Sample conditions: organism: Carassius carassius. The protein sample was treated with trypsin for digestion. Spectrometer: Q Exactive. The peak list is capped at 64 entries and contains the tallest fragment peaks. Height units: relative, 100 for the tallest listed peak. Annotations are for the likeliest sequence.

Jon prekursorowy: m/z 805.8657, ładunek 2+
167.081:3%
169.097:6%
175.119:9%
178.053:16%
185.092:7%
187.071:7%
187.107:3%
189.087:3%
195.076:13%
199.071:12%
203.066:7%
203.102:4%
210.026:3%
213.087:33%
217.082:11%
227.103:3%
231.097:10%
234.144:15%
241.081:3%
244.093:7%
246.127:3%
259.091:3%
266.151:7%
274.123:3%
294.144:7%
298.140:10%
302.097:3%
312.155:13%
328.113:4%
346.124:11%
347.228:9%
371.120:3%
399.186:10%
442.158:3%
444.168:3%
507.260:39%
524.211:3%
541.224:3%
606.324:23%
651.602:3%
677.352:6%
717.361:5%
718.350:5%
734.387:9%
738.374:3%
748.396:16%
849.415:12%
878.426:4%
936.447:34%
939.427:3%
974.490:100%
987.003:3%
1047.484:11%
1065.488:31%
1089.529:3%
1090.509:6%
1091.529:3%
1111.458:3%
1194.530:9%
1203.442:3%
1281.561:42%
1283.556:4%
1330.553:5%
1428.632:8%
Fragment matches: 234.144: y2 +SK, 347.228: y3 +L, 507.260: y4 +C[Carbamidomethyl], 606.324: y5 +V, 734.387: y6 +Q, 849.415: y7 +D, 936.447: y8 +S, 1065.488: y9 +E, 1194.530: y10 +E, 1281.561: y11 +S, 231.097: b2 +ET, 717.361: y6-NH3, 1047.484: y9-H2O, 213.087: b2-H2O, 312.155: b3-H2O, 399.186: b4-H2O, 203.102: a2, 169.097: internal VS-H2O, 187.107: internal VS, 189.087: internal SE-CO, 199.071: internal SE-H2O, 203.066: internal SD, 217.082: internal SE, 241.081: internal EE-H2O, 244.093: internal DQ, 246.127: internal C[Carbamidomethyl]L-CO, 259.091: internal EE, 274.123: internal C[Carbamidomethyl]L, 328.113: internal SEE-H2O, 346.124: internal SEE
Best hit: ETVSEESDQVC[Carbamidomethyl]LSK [99%]
Molecular formula: C64H107N17O29S; Precursor mass error: +1.7 ppm; Backbone bonds with an ion: 11 of 13; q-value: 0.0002; Residues the ladder does not order: E1-T2, S13-K14